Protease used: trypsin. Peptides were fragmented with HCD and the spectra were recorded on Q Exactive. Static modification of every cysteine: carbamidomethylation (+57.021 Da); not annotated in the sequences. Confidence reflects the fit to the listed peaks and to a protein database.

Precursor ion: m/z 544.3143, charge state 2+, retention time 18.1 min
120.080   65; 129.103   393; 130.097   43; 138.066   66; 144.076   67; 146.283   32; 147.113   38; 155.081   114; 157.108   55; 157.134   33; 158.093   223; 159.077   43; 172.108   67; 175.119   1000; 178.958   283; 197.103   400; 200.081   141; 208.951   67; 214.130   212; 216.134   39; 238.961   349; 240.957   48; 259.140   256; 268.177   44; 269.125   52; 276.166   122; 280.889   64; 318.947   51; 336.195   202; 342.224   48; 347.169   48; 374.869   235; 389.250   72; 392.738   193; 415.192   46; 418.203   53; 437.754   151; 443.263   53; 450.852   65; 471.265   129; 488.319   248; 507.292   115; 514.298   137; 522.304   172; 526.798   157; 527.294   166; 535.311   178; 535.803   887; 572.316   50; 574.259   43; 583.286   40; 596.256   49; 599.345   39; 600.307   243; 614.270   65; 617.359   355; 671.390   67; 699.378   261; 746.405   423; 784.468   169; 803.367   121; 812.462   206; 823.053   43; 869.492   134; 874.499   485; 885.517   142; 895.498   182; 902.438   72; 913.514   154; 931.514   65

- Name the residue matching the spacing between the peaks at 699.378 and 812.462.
  Here the gap is 113.084, a match for leucine or isoleucine (L/I) with its residue mass of 113.084.

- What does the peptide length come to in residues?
  It has 9 residues.

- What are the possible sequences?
  GRKEEVITR (0.99)

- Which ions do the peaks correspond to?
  [(157.108, "y1-H2O"), (158.093, "y1-NH3"), (175.119, "y1"), (197.103, "b2-NH3"), (214.130, "b2"), (259.140, "y2-NH3"), (276.166, "y2"), (342.224, "b3"), (389.250, "y3"), (437.754, "y7^2"), (471.265, "b4"), (488.319, "y4"), (507.292, "y8-NH3^2"), (535.311, "parent-H2O^2"), (535.803, "parent-NH3^2"), (572.316, "a5"), (583.286, "b5-NH3"), (599.345, "y5-H2O"), (600.307, "b5"), (617.359, "y5"), (699.378, "b6"), (746.405, "y6"), (784.468, "a7"), (812.462, "b7"), (874.499, "y7"), (885.517, "a8"), (895.498, "b8-H2O"), (913.514, "b8")]

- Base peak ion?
  The ion y1 accounts for m/z 175.119: the last residue (R), charge 1+.

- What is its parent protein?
  Large ribosomal subunit protein eL31x (RPL31C, P51420), residues 6 to 14; it is shared, with other genes numbering 2.

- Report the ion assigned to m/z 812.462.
  At m/z 812.462 the ion is b7, which denotes the first 7 residues (GRKEEVI), charge 1+.